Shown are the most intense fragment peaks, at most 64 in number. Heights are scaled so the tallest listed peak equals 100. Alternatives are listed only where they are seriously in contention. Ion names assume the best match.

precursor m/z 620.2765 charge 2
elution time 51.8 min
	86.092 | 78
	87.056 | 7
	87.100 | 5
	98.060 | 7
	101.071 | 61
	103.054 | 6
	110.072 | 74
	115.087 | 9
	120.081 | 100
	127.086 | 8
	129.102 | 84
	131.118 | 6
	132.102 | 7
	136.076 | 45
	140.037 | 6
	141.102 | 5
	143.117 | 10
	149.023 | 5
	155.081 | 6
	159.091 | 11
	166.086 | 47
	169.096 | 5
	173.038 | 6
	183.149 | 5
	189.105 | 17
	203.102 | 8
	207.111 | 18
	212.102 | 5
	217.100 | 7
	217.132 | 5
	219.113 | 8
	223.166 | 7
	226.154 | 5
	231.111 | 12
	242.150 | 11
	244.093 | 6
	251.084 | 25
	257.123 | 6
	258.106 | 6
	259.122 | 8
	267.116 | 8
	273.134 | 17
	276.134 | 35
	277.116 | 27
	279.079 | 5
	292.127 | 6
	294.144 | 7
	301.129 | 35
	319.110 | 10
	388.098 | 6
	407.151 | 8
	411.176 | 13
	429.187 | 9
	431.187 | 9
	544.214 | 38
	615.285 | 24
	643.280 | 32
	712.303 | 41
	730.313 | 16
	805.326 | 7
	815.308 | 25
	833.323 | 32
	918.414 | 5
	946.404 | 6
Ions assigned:
Q immonium	101.071
H immonium	110.072
F immonium	120.081
Y immonium	136.076
y_1	166.086
CL-CO internal	189.105
CL internal	217.100
LQ internal	242.150
QD internal	244.093
a_2	273.134
y_2-H2O	276.134
y_2-NH3	277.116
YQ internal	292.127
y_2	294.144
b_2	301.129
b_3-H2O	411.176
b_3	429.187
b_4	544.214
a_5	615.285
b_5	643.280
b_6-H2O	712.303
b_6	730.313
a_7	805.326
b_7-H2O	815.308
b_7	833.323
a_8	918.414
b_8	946.404
Putative IDs:
- HYQDVSCLQF (99%)
Chemical formula: C55H78N14O17S; Calculated mass: 1238.5390 Da; Mass error: -0.5 ppm; Bonds covered: 8 of 9; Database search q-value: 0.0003; Residues the ladder does not order: H1-Y2

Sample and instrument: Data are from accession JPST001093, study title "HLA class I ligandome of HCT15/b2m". The biological source of the sample is Homo sapiens. No protease was used to prepare these peptides. Acquired on Q Exactive.